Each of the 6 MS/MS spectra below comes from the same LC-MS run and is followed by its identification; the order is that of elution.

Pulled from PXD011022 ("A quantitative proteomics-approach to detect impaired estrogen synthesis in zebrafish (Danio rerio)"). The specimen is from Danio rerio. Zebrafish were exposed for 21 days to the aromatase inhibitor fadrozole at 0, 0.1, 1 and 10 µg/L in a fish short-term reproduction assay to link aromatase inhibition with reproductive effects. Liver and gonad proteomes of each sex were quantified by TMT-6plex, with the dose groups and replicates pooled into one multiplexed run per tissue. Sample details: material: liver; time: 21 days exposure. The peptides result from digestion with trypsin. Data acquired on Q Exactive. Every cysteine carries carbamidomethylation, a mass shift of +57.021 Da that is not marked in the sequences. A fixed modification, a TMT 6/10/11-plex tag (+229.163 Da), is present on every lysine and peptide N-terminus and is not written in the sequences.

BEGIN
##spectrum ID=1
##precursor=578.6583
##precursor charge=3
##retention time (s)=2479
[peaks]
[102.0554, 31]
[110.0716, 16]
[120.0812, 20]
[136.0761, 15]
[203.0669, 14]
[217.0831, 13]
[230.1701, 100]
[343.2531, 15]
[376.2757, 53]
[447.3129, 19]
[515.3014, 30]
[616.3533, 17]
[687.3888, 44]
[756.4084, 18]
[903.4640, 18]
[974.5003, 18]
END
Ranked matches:
1. VADTASEALEAAK, 99%
Elemental formula: C69[13C]8H130N16[15N]2O26; Bond coverage: 7 of 12; From protein: Succinate--CoA ligase [GDP-forming] subunit beta, mitochondrial (suclg2, F1R7X5); Position in protein: 61-73
Peak identities: 102.06 Imm-E | 217.08 int. DT | 230.17 tag ion | 376.28 y1 | 447.31 y2 | 515.30 b3 | 616.35 b4 | 687.39 b5 | 756.41 b6-H2O | 903.46 b7 | 974.50 b8

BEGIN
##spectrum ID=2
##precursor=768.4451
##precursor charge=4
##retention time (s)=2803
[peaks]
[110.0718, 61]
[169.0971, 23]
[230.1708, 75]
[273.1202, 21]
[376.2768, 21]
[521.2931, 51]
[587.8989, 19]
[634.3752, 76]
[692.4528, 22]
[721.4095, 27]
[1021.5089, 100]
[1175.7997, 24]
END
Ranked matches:
1. FSGISQGDLAGSPAVAAHGATVLKK at M+1, 90%
Elemental formula: C129[13C]12H232N33[15N]3O39; Bond coverage: 6 of 24; From protein: Myoglobin (mb, Q6VN46); Position in protein: 43-67
Peak identities: 110.07 Imm-H | 169.10 int. PA | 230.17 tag ion | 273.12 int. SQG | 376.28 y1 | 521.29 b3 | 587.90 y7²⁺ | 634.38 b4 | 721.41 b5 | 1021.51 b8

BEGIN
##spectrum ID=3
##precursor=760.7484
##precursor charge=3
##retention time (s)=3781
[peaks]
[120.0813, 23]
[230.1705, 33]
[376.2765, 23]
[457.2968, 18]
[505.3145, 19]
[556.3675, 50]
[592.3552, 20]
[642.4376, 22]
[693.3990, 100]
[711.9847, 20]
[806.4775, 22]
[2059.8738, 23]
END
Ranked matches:
1. NIVINEGTEQFITSEK, 90%
Elemental formula: C95[13C]8H168N22[15N]2O33; Bond coverage: 7 of 15
Peak identities: 120.08 Imm-F | 230.17 tag ion | 376.28 y1 | 457.30 b2 | 505.31 y2 | 556.37 b3 | 592.36 y3 | 693.40 y4 | 806.48 y5

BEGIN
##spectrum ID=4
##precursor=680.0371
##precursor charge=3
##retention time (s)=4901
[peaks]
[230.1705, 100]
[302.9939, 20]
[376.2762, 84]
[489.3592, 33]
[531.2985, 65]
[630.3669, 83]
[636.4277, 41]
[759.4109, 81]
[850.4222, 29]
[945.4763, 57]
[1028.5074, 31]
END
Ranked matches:
1. TEAVEADTVEQFLK, 99%
Elemental formula: C85[13C]8H150N18[15N]2O30; Bond coverage: 7 of 13; From protein: SH3 domain-binding glutamic acid-rich-like protein 3 (sh3bgrl3, Q7ZUC9); Position in protein: 77-90
Peak identities: 230.17 tag ion | 376.28 y1 | 489.36 y2 | 531.30 b3 | 630.37 b4 | 636.43 y3 | 759.41 b5 | 945.48 b7 | 1028.51 b8-H2O

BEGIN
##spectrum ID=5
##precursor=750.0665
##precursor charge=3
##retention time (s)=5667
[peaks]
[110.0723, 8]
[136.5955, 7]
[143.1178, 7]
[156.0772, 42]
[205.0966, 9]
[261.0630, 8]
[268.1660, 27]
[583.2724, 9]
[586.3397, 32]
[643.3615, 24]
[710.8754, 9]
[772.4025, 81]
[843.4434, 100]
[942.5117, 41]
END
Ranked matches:
1. EGGLGEAVLSAVGEEPGIVVH, 90%
Elemental formula: C96[13C]4H163N24[15N]O33; Bond coverage: 6 of 20; From protein: transketolase (tktb, Q6PHI8); Position in protein: 568-588
Peak identities: 110.07 Imm-H | 156.08 y1 | 268.17 int. PGI | 586.34 b4 | 643.36 b5 | 772.40 b6 | 843.44 b7 | 942.51 b8

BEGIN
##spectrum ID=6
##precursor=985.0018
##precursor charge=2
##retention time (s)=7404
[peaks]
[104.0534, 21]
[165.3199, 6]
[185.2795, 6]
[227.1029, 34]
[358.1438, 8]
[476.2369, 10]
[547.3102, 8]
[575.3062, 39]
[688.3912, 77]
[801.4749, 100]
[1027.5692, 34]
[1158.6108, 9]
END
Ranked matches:
1. DMVILPEMVGSMVGVY, 90%
Elemental formula: C85[13C]4H146N17[15N]O25S3; Bond coverage: 6 of 15; From protein: 40S ribosomal protein S15 (rps15, Q6Q421); Position in protein: 82-97
Peak identities: 104.05 Imm-M | 227.10 int. PE | 358.14 int. PEM | 476.24 b2 | 547.31 a3 | 575.31 b3 | 688.39 b4 | 801.47 b5 | 1027.57 b7 | 1158.61 b8